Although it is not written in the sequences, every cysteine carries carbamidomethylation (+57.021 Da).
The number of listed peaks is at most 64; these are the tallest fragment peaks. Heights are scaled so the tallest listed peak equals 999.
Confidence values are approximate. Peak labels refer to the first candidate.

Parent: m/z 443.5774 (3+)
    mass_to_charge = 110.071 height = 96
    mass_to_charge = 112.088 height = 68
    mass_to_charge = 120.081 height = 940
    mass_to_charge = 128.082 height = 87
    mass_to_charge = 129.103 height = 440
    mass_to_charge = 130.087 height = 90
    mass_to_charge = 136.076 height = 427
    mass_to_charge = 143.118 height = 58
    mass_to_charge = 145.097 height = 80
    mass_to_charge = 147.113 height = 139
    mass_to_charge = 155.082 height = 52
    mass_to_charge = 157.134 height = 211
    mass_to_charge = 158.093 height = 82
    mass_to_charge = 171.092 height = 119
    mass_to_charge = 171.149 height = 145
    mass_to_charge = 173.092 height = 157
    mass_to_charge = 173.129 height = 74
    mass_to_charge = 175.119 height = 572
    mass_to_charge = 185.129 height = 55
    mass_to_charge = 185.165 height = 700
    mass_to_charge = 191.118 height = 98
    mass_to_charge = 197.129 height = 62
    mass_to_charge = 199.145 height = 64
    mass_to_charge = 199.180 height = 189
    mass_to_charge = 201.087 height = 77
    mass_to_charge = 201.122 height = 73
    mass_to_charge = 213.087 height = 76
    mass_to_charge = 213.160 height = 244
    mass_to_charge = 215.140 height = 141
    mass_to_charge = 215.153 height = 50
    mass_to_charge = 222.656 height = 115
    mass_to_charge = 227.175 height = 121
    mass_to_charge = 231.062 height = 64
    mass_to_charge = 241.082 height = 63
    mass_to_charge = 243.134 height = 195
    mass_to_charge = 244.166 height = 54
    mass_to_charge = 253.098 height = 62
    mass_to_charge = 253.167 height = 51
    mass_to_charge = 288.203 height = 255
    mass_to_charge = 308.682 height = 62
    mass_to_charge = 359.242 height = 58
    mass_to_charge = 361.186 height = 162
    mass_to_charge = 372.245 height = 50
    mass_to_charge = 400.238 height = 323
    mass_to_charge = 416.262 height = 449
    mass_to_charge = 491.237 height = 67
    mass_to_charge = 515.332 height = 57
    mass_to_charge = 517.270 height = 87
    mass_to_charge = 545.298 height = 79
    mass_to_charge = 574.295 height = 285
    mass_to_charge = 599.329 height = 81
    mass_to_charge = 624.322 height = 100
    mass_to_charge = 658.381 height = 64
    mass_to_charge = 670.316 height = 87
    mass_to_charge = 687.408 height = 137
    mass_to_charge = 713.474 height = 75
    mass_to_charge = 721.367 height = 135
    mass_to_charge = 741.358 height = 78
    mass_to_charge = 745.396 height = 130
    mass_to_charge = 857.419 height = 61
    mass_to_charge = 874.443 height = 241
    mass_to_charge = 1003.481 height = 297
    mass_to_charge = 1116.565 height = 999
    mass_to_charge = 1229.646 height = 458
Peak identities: {"1116.565": "y9", "185.165": "a2", "175.119": "y1", "1229.646": "y10", "1003.481": "y8", "213.160": "b2", "874.443": "y7", "745.396": "y6", "222.656": "y3++", "158.093": "y1-NH3", "599.329": "y5-NH3", "112.088": "imm R-NH3", "308.682": "y5++", "857.419": "y7-NH3"}
Ranking:
- VLLEEEGDLRR (prob. 99%)
Mods: none | Theoretical neutral mass: 1327.7096 Da | Precursor mass error: +0.6 ppm | Explained intensity: 36% | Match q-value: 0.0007 | Source protein: PsbP C-terminal domain-containing protein (LOC100835059, I1IHH7) | Species: Brachypodium distachyon | Residues whose order the peaks leave open: G7-D8, L9-R10

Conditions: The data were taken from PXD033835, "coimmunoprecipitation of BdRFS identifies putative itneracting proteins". The sample is from Brachypodium distachyon. The sample: material: leaf; health: healthy; extract: co-immunoprecipitation eluate, in-gel trypsin digest. Proteolysis was carried out with trypsin. Analysis was carried out on Q Exactive HF. Peaks come from MaxQuant's processed lists, in which most multiply charged fragments are given as 1+.